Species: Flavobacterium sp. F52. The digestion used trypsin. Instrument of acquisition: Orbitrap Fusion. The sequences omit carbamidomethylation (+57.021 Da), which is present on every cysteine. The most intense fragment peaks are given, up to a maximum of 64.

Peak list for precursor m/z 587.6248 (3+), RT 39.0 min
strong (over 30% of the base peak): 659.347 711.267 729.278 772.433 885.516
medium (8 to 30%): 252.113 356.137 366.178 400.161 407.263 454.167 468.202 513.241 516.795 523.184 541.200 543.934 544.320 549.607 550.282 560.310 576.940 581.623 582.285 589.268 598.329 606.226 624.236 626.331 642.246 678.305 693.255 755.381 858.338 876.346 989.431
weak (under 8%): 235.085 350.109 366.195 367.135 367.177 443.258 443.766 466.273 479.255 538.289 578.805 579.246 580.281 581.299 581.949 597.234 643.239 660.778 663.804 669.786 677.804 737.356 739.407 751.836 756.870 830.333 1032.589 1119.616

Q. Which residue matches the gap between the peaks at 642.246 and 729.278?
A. The gap equals 87.032 and corresponds to serine (S), which has a residue mass of 87.032.

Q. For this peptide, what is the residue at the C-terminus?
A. It is lysine (K).

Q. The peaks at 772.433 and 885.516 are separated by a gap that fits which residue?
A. The gap is 113.083, which matches leucine or isoleucine (L/I), residue mass 113.084.

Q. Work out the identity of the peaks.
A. 772.433 (y6); 729.278 (b7); 659.347 (y5); 711.267 (b7-H2O); 885.516 (y7); 858.338 (b8-H2O); 513.241 (internal LN[Deamidated]HF); 544.320 (y4); 876.346 (b8); 624.236 (b6-H2O); 581.623 (p-H2O+++); 549.607 (y14+++); 541.200 (b5); 516.795 (y8++); 407.263 (y3); 366.178 (internal LN[Deamidated]H); 523.184 (b5-H2O); 356.137 (b7-H2O++); 755.381 (y13++); 454.167 (b4); 400.161 (internal N[Deamidated]HF); 989.431 (b9); 582.285 (p-NH3+++ isotope); 642.246 (b6); 560.310 (y9++); 235.085 (b2-NH3); 1032.589 (y8); 677.804 (b12++); 367.135 (b3); 581.949 (p-NH3+++); 443.258 (y7++); 350.109 (b3-NH3); 1119.616 (y9)

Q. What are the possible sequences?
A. {"NHDSSTSFLLN[Deamidated]HFLK": "98%"}